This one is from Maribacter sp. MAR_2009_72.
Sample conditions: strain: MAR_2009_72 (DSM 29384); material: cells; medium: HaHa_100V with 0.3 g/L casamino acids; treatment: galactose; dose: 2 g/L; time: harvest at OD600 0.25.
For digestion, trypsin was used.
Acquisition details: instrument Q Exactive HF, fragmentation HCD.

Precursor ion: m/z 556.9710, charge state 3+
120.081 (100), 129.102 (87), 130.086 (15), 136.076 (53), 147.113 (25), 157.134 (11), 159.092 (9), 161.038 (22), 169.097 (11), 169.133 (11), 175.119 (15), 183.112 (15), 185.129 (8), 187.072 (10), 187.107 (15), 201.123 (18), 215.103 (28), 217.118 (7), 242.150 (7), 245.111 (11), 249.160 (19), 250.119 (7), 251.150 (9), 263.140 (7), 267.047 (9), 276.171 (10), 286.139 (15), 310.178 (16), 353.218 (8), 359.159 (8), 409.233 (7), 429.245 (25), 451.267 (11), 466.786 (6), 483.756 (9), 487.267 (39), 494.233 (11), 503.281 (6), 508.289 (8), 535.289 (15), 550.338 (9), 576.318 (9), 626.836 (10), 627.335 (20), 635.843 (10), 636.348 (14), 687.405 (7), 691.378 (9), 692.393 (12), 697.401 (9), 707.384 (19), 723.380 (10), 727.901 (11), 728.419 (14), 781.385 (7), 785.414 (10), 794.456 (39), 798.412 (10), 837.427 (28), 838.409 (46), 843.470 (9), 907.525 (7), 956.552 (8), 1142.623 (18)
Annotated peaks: y1 +K = 147.113; y4 +PGW = 487.267; y7 +DKL = 843.470; y8 +I = 956.552; y10 +GQ(+0.98) = 1142.623; y11(2+) +Q = 635.843; y12(2+) +L = 692.393; y13(2+) +A = 727.901; y14(2+) +D = 785.414; b2 +VD = 215.103; b3 +A = 286.139; b10(2+) = 535.289; y1-H2O = 129.102; y1-NH3 = 130.086; y11-H2O(2+) = 626.836; y11-NH3(2+) = 627.335; a2 = 187.107; Imm-W = 159.092; y11(2+) isotope = 636.348
Suggested sequence: VDALQGQ(+0.98)IDKLPGWK (prob. 95%)
Calculated monoisotopic mass: 1667.8883 Da | Precursor mass error: +1.7 ppm | Cleavages seen: 10 of 14 | Neutral mass: 1667.891 Da | Stretches of unproven order: G6-Q7, D9-K10, P12-W14